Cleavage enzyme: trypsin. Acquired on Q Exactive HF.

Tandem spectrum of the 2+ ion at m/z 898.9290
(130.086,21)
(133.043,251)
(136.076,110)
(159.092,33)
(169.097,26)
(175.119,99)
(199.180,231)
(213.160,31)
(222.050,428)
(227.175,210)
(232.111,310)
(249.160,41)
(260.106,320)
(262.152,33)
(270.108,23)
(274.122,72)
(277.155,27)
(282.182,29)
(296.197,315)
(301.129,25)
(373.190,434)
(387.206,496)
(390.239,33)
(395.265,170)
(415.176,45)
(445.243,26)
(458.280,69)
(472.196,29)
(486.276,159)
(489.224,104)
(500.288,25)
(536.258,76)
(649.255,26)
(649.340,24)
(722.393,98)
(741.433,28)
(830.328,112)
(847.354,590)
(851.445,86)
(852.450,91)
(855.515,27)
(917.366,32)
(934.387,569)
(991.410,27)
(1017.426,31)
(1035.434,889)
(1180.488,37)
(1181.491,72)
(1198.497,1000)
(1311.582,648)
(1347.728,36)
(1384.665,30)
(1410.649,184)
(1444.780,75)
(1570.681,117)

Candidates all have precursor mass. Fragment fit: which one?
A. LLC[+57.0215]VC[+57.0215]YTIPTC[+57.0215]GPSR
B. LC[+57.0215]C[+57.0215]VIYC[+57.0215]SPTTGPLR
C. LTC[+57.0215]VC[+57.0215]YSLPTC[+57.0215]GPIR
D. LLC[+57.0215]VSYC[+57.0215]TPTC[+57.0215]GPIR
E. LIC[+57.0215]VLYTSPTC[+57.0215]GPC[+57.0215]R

E, which is LIC[+57.0215]VLYTSPTC[+57.0215]GPC[+57.0215]R. b and y ions matched to peaks: 8 for A, 3 for B, 1 for C, 7 for D and 13 for E.

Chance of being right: 0.99
Assignments: y10 at 1198.497 | y9 at 1035.434 | y11 at 1311.582 | y7 at 847.354 | y8 at 934.387 | b3 at 387.206 | internal-IC[+57.0215]V at 373.190 | internal-C[+57.0215]V at 260.106 | internal-C[+57.0215]V-CO at 232.111 | immonium C(cam) at 133.043 | a2 at 199.180 | b2 at 227.175 | y12 at 1410.649 | b4 at 486.276 | y13 at 1570.681 | y7-NH3 at 830.328 | immonium Y at 136.076 | y4 at 489.224 | y1 at 175.119 | internal-C[+57.0215]VLY at 536.258 | internal-IC[+57.0215] at 274.122 | a4 at 458.280 | y3-NH3 at 415.176 | internal-LY-CO at 249.160 | y10-H2O at 1180.488 | y8-NH3 at 917.366 | internal-VL at 213.160 | y9-H2O at 1017.426 | y4-NH3 at 472.196 | internal-LY at 277.155 | y5 at 649.255